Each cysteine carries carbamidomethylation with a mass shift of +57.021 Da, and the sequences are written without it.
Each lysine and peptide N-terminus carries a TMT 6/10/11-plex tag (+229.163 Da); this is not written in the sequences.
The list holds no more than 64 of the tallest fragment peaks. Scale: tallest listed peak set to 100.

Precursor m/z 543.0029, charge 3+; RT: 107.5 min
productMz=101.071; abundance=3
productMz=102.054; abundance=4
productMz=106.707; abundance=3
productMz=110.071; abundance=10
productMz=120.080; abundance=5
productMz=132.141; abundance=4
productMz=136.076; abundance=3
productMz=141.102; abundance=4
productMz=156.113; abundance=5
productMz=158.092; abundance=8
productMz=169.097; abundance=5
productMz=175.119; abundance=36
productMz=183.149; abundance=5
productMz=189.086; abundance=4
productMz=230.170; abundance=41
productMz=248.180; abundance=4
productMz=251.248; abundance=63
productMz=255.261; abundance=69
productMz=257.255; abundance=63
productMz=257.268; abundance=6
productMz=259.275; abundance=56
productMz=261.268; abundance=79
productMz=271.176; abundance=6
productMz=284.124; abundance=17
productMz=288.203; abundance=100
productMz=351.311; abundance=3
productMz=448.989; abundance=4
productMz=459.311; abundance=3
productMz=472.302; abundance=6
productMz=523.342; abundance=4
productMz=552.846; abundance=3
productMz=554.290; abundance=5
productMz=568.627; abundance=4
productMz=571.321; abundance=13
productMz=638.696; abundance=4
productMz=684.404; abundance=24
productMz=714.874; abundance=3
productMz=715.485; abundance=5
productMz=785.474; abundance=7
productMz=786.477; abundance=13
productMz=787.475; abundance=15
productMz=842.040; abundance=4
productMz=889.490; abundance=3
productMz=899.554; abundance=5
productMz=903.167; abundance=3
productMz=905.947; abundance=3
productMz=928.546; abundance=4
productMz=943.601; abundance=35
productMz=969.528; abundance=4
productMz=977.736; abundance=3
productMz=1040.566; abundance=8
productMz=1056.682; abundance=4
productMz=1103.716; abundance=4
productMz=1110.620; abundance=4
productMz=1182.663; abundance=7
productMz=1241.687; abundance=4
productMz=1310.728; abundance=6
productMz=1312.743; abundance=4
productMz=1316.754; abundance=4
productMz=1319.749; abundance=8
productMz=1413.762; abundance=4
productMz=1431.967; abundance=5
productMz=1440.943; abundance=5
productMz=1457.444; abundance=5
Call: KAGLDIPADIR
Match confidence: confident
Other contenders: none close
Modified residues: only the fixed ones; Theoretical neutral mass: 1625.9870 Da; Precursor mass error: -0.1 ppm; Precursor neutral mass: 1625.987 Da; Residues the ladder does not order: L4-D5, P7-D9
Explained peaks: y1 175.119; y2 288.203; y5 571.321; y6 684.404; y9 969.528; y10 1040.566; b3 715.485; b5 943.601; b5^2 472.302; b6 1056.682; y1-NH3 158.092; y2-NH3 271.176; y5-NH3 554.290; int(PAD) 284.124; whole tag 230.170

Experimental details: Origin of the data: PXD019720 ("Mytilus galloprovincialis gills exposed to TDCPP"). Biological source: Mytilus galloprovincialis. Sample conditions: run type: fraction series; material: gills; mixed conditions: control, solvent control (acetone) and TDCPP 10 µg/L at 7 and 28 days; extract: high pH reversed-phase peptide fraction; fraction: fraction 5. Digestion: trypsin. MS/MS acquired on LTQ Orbitrap Elite.